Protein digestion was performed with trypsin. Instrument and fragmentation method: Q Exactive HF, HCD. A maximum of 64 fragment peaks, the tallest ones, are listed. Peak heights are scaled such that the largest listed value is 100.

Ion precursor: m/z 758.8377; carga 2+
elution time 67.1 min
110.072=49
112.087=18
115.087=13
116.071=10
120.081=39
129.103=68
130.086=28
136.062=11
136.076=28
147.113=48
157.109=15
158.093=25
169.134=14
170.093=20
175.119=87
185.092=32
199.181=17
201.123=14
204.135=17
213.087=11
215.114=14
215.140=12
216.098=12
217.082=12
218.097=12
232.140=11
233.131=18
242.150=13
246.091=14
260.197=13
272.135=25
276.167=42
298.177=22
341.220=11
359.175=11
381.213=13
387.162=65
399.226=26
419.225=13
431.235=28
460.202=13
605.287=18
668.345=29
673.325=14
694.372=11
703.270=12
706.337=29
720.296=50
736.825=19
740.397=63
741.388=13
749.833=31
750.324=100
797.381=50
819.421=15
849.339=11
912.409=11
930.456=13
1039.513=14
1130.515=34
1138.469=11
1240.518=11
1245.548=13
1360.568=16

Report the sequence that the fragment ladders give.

The neutral mass is 1515.661 Da for the 2+ precursor at m/z 758.8377.

y series, C-terminal residue first, counted from water plus a proton (19.018):
y1 175.119: +156.101 = R
y2 232.140: +57.021 = G
y(n) 797.381: +565.241 = a gap, not read here
y(n) 912.409: +115.028 = D
y(n) 1130.515: +218.106 = tentatively A + F, order unknown
y(n) 1245.548: +115.033 = D
y(n) 1360.568: +115.020 = D
End of the y ladder to MH+: 156.10 = R

b series from the N-terminal end, starting value H+ (1.007):
b2 272.135: +271.128 = tentatively D + R, order unknown
b3 387.162: +115.027 = D
b(n) 720.296: +333.134 = tentatively F + W, or M(+15.99) + W, order unknown
b(n) 849.339: +129.043 = E
b(n) 1138.469: +289.130 = a gap, not read here
Whole peptide (MH+, less water) minus the last b ion: 360.19 = a gap, not read here

Given the precursor mass, the b ion at 1138.469 and the y ion at 232.140 break bonds that are 147.07 apart: F

Result: RDD[gap 218.106]DE[gap 289.130]FGR, incomplete where a mass is shown.

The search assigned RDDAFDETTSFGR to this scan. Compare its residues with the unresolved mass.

The gap of 218.106 is AF, calculated 218.106.
The gap of 289.130 is TTS, calculated 289.127.
Total: 1515.659 Da calculated, 1515.661 Da from the precursor.

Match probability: 0.99
Fragment matches: 112.09 (imm R-NH3), 120.08 (imm F), 157.11 (y1-H2O+), 158.09 (y1-NH3+), 175.12 (y1+), 215.11 (y2-NH3+), 232.14 (y2+), 272.14 (b2+), 387.16 (b3+), 703.27 (b6-NH3+), 720.30 (b6+), 749.83 (prec-H2O++), 750.32 (prec-NH3++), 797.38 (y7+), 849.34 (b7+), 912.41 (y8+), 1130.52 (y10+), 1138.47 (b10+), 1245.55 (y11+), 1360.57 (y12+)